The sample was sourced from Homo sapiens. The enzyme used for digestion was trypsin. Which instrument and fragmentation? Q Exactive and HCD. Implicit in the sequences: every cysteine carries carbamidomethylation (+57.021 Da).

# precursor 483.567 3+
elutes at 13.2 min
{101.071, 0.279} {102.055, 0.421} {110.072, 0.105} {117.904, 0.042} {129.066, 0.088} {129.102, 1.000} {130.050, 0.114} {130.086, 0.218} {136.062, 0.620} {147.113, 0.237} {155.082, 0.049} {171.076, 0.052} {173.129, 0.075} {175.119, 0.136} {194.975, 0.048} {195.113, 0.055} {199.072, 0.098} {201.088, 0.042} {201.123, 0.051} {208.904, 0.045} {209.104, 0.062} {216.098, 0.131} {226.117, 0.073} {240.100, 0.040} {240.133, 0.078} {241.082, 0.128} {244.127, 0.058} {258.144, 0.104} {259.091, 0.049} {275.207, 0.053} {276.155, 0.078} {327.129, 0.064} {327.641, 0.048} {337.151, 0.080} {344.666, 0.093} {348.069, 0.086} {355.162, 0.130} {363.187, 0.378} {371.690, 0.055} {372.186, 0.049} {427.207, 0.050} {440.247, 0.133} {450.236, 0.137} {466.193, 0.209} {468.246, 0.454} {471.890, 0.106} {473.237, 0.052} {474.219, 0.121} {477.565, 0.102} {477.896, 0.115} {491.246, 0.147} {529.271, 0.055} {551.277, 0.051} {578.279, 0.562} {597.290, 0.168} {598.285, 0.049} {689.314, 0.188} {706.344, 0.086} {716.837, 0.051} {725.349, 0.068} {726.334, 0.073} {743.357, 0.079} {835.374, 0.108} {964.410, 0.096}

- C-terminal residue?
  Lysine, symbol K.

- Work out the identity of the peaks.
  101.071 [a1]; 102.055 [E immonium]; 129.102 [y1-H2O]; 130.086 [y1-NH3]; 147.113 [y1]; 216.098 [a2]; 241.082 [int(EE-H2O)]; 244.127 [int(DK)]; 258.144 [y2-H2O]; 259.091 [int(EE)]; 276.155 [y2]; 344.666 [y6-H2O++]; 355.162 [b3-NH3]; 363.187 [y3]; 372.186 [b3]; 427.207 [b7-H2O++]; 468.246 [b4-NH3]; 473.237 [y4-H2O]; 474.219 [y4-NH3]; 477.565 [p-H2O+++]; 477.896 [p-NH3+++]; 491.246 [y4]; 578.279 [y5]; 597.290 [b5-NH3]; 689.314 [y6-NH3]; 706.344 [y6]; 725.349 [b6-H2O]; 726.334 [b6-NH3]; 743.357 [b6]; 835.374 [y7]; 964.410 [y8]

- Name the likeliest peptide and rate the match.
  {"QDKIEEQSQSEK": "99%"}